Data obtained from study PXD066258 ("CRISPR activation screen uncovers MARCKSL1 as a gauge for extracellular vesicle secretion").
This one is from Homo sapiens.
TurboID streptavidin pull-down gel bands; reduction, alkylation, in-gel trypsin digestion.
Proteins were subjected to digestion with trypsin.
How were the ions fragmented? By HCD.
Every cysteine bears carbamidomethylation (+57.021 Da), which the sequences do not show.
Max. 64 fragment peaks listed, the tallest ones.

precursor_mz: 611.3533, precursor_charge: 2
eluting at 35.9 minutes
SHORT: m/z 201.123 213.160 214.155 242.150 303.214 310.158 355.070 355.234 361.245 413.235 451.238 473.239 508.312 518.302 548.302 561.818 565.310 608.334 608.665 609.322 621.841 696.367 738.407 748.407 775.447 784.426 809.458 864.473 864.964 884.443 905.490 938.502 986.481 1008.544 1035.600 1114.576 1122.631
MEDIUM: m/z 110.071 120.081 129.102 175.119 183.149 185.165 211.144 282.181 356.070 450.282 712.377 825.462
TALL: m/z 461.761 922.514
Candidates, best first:
#1 VSLPLFDFKR (99%)
Molecular formula: C59H92N14O14
Explained intensity: 70%
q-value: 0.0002
Source protein: Phosphatidylinositol 4-phosphate 3-kinase C2 domain-containing subunit alpha (PIK3C2A, O00443)
Observed mass: 1220.692 Da
Residues the ladder does not order: none
Fragment matches:
120.08: immonium F
175.12: y1
183.15: internal LP-CO
201.12: internal SL
211.14: internal LP
282.18: b3-H2O
303.21: y2
413.24: y6++
450.28: y3
461.76: y7++
473.24: internal PLFD
518.30: y8++
561.82: y9++
565.31: y4
712.38: y5
748.41: internal PLFDFK
825.46: y6
905.49: y7-NH3
922.51: y7
1035.60: y8
1122.63: y9